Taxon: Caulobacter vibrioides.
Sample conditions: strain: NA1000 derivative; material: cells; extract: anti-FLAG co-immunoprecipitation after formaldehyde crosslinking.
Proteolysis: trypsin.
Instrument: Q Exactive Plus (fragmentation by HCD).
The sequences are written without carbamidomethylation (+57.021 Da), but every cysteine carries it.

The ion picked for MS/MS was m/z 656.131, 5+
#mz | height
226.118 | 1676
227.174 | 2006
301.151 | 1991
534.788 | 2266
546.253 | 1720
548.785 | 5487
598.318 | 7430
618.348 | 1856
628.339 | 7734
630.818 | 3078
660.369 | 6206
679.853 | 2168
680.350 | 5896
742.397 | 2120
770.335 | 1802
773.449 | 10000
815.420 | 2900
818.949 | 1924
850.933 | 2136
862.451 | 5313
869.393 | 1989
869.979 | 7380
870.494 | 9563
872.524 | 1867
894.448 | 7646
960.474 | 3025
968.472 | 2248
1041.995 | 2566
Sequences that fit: {"VKDGKPQDEVVYMSAM[+15.9949]EESKHVIAQSNIK": 0.90}
Formula: C140H230N38O48S2
Calculated monoisotopic mass: 3275.6166 Da
Cleavages seen: 10 of 28
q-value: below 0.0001
Protein: DNA-directed RNA polymerase subunit beta (rpoB, B8GZW7)
Protein positions: 602-630
Species: Caulobacter vibrioides
Measured neutral mass: 3275.619 Da
What each peak is: 773.449: y7+; 894.448: y16++; 598.318: b11++; 660.369: y6+; 548.785: b10++; 862.451: y16-CH4SO++; 815.420: y14++; 968.472: b26+++; 679.853: b12++; 850.933: y15++; 301.151: int(KDG); 872.524: y8+; 226.118: int(PQ)